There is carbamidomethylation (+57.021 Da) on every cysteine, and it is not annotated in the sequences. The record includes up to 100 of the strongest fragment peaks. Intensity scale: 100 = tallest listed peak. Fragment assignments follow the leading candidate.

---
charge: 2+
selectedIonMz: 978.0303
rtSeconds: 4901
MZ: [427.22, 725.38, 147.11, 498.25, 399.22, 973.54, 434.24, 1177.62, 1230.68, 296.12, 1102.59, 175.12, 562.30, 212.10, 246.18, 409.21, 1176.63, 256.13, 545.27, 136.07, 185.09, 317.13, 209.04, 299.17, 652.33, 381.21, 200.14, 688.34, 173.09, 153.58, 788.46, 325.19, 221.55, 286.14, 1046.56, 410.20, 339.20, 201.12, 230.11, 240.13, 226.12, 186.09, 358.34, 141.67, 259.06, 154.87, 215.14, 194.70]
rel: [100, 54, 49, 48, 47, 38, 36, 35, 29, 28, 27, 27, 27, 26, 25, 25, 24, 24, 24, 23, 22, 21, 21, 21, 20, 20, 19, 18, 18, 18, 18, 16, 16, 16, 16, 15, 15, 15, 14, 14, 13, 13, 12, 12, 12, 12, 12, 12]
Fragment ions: 147.11 y1; 246.18 y2; 434.24 y4; 562.30 y5; 788.46 y7; 973.54 y9; 1102.59 y10; 1230.68 y11; 427.22 b4; 498.25 b5; 725.38 b7; 545.27 y5-NH3; 296.12 b3-H2O; 409.21 b4-H2O; 410.20 b4-NH3; 185.09 a2; 286.14 a3; 399.22 a4; 186.09 int AN; 215.14 int TL; 299.17 int LAN; 317.13 int QGM
Match: [Gln->pyro-Glu]-QTTLANLKEGQLIQGMVK
Chance of being right: 99%
Mods: cyclisation to pyroglutamate on the N-terminus
Chemical formula: C85H147N23O27S
Precursor error: -5.0 ppm
Matched intensity: 60%
Organism: Nitrospira moscoviensis
Order taken from the database: Q1-L4, N6-L7, G10-Q11, G15-M16

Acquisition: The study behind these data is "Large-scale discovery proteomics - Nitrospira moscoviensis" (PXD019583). Organism(s): Nitrospira moscoviensis. Sample conditions: run type: fraction series; strain: M-1; genome: NZ_CP011801.1; material: cells; medium: NOB mineral salts medium with nitrite; setting: membrane bioreactor, steady state; extract: soluble protein fraction, high pH reversed-phase fractionated; fraction: high pH fraction 6. Proteins were proteolysed with trypsin. Acquired on Q Exactive.